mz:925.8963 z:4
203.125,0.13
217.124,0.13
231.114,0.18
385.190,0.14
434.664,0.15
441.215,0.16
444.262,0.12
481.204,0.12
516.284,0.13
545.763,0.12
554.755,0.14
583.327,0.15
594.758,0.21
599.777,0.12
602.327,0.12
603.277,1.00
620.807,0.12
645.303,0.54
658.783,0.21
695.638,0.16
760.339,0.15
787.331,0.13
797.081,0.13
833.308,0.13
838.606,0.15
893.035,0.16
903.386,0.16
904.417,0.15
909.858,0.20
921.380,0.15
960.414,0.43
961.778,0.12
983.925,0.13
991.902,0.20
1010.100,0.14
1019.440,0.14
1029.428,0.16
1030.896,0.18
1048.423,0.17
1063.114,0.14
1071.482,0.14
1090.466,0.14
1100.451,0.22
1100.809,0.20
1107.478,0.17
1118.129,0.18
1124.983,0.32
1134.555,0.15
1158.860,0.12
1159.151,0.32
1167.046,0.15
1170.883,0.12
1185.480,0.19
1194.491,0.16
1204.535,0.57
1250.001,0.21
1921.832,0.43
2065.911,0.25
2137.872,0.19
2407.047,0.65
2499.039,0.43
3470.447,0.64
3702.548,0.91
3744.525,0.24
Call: MVTALGTHWHPEHFC(cam)C(cam)VSC(cam)GEPFGEEGFHER
Confidence: probable, 90%
Elemental formula: C161H226N46O48S4
Monoisotopic mass: 3699.5540 Da
Precursor error: +0.6 ppm
Intensity explained: 28%
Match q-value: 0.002
Species: Mus musculus
Ion assignments: y29 at 3470.447; y10 at 1204.535; y5 at 645.303; y8 at 960.414; y11-NH3++ at 658.783; b2 at 231.114; y9 at 1107.478; y3 at 441.215; y7 at 903.386; b10 at 1134.555; parent-H2O++++ at 921.380; b4-H2O at 385.190; y9-NH3 at 1090.466; b26+++ at 1019.440; a2 at 203.125; b5 at 516.284

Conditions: Sample: Mus musculus. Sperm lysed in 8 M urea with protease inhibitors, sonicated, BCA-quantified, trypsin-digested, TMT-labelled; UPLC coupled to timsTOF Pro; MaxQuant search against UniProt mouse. Experimental condition: material: sperm from caudal epididymis; time: 8 weeks old; multiplexed genotypes: Tmem232 knockout and wild type. Proteins were subjected to digestion with trypsin. Instrument of acquisition: timsTOF Pro. Charge deconvolution was applied to those fragments whose charge was readable.